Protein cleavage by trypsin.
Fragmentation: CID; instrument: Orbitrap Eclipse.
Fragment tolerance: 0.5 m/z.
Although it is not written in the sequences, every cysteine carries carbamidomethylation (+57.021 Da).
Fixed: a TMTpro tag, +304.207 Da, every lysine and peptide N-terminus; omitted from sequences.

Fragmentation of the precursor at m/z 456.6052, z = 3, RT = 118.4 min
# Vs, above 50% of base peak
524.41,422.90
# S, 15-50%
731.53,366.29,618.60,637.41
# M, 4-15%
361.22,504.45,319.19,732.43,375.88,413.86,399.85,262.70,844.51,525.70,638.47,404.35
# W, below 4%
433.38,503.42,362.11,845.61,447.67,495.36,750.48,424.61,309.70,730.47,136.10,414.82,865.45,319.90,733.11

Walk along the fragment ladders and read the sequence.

Taking the precursor at m/z 456.6052 with its charge of 3+, we get a neutral mass of 1366.794 Da.

The y-ion series, read from the C-terminus, with a start of 19.018 (water plus a proton):
y2 361.22: +342.20 = maybe R + W; order not shown
y3 524.41: +163.19 = Y
y4 637.41: +113.00 = L/I
y5 750.48: +113.07 = L/I
The last y ion falls 617.32 short of MH+, which corresponds to an unread stretch

With a proton (1.007) as the starting point, the b ladder from the N-terminus reads:
b1 404.35: +403.34 = V with the terminal +304.21
b2 503.42: +99.07 = V
b3 618.60: +115.18 = D
b4 731.53: +112.93 = L/I
b5 844.51: +112.98 = L/I
Whole peptide (MH+, less water) minus the last b ion: 505.28 = an unread stretch

Sequence with mass gaps: VVDLLY<gap 342.20>. L is written for L/I.

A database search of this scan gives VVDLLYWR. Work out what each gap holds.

- WR: calculated 342.180, observed 342.20
The peptide's calculated mass is 1366.793 Da.

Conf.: 99%
Ion assignments: 136.10 -> imm(Y), 262.70 -> y3++, 319.19 -> y4++, 361.22 -> y2+, 362.11 -> y2+ 13C, 366.29 -> b4++, 375.88 -> y5++, 404.35 -> b1+, 413.86 -> b5-H2O++, 422.90 -> b5++, 433.38 -> y6++, 503.42 -> b2+, 504.45 -> b6++, 524.41 -> y3+, 618.60 -> b3+, 637.41 -> y4+, 638.47 -> y4+ 13C, 731.53 -> b4+, 732.43 -> b4+ 13C, 750.48 -> y5+, 844.51 -> b5+, 845.61 -> b5+ 13C